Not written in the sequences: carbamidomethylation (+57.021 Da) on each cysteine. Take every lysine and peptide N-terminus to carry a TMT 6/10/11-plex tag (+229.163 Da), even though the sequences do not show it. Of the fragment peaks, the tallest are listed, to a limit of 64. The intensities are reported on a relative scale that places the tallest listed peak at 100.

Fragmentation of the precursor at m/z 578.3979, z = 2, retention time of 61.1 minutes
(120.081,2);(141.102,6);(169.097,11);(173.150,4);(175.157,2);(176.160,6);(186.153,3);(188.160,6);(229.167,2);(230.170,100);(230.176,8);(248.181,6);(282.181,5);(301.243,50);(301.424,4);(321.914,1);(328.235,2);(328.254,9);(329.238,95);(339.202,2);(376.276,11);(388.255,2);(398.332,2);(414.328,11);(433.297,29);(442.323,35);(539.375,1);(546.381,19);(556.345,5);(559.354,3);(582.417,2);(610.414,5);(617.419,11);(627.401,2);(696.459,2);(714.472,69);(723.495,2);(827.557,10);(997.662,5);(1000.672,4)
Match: VIPALGK
Reliability: confident
Mods: only the fixed ones
Elemental formula: C49[13C]8H100N10[15N]2O12
Mass error: +1.7 ppm
Share of listed intensity explained: 86%
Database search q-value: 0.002
Observed mass: 1154.781 Da
Order not shown by the fragments: none
Annotated peaks: y1 376.276, y2 433.297, y3 546.381, y4 617.419, y5 714.472, y6 827.557, b1 329.238, b2 442.323, b3 539.375, b4 610.414, b5 723.495, a1 301.243, a2 414.328, a4 582.417, internal-PA-CO 141.102, internal-PA 169.097, internal-IPA 282.181, internal-PALG 339.202, intact tag 230.170

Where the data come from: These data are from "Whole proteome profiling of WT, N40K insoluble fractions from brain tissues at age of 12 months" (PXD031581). The biological material was derived from Mus musculus. Sample details: run type: fraction series; material: hippocampus; time: 12 months of age; extract: RIPA-insoluble fraction (8 M urea, 2% SDS); tmt mix: wild type and N40K transgenic; fraction: 35. Digestion was done with trypsin. Which instrument and fragmentation? Q Exactive HF and HCD.